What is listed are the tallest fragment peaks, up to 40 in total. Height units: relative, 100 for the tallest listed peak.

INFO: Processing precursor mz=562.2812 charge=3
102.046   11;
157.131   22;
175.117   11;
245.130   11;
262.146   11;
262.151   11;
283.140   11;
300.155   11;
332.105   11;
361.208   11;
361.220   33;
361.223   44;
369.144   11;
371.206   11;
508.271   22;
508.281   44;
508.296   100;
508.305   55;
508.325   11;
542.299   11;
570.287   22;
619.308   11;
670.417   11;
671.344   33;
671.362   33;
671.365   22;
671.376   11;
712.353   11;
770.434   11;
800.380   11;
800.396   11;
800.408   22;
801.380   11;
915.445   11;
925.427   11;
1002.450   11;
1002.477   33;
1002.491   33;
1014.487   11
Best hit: ALQDAALSDEYFVSR
Confidence: confident, 99%
Other candidates: none
PTMs: none; Formula: C74H113N19O26; Theoretical neutral mass: 1683.8104 Da; Explained intensity: 28%; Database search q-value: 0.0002; Precursor neutral mass: 1683.822 Da; Order not shown by the fragments: A1-A6, S8-D9
Marked peaks: y1 = 175.12, y2 = 262.15, y3 = 361.22, y4 = 508.28, y5 = 671.34, y6 = 800.40, y8 = 1002.45, b6 = 570.29, b10 = 1014.49, a2 = 157.13, internal SDE = 332.11

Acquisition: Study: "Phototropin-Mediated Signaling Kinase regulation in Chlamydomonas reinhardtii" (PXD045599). Sample source (organism): Chlamydomonas reinhardtii. Protease: trypsin. The instrument in this experiment was TripleTOF 5600.